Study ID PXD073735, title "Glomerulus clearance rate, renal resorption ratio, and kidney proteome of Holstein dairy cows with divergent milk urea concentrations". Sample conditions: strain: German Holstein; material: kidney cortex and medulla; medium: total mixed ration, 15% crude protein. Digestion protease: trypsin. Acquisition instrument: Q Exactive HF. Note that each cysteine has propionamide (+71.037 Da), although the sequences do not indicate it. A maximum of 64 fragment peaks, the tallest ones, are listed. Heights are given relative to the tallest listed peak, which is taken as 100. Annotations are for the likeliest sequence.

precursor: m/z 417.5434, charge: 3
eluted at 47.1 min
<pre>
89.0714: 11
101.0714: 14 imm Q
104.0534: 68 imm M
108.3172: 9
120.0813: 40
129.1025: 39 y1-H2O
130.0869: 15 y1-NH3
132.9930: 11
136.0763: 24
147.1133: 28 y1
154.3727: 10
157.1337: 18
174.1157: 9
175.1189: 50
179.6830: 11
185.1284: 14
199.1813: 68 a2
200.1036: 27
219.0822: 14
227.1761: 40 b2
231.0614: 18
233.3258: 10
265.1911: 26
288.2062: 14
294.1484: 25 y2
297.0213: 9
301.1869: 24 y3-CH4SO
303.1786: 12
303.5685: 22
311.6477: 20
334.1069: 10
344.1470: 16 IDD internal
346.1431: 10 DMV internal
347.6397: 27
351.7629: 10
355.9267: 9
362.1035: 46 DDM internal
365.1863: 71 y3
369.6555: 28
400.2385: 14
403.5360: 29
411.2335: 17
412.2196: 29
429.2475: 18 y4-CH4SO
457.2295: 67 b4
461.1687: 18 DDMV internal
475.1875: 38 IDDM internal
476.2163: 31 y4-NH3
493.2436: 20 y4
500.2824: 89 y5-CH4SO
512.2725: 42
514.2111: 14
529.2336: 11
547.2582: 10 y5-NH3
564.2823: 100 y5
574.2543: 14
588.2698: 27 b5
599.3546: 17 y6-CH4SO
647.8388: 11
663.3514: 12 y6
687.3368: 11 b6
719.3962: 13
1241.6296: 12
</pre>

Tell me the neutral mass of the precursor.
1249.608 Da, the result of (m/z minus 1.00728) times 3.

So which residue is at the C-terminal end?
That is lysine (K).

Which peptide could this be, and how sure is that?
1. LIDDMVAQAM[+15.9949]K (0.99)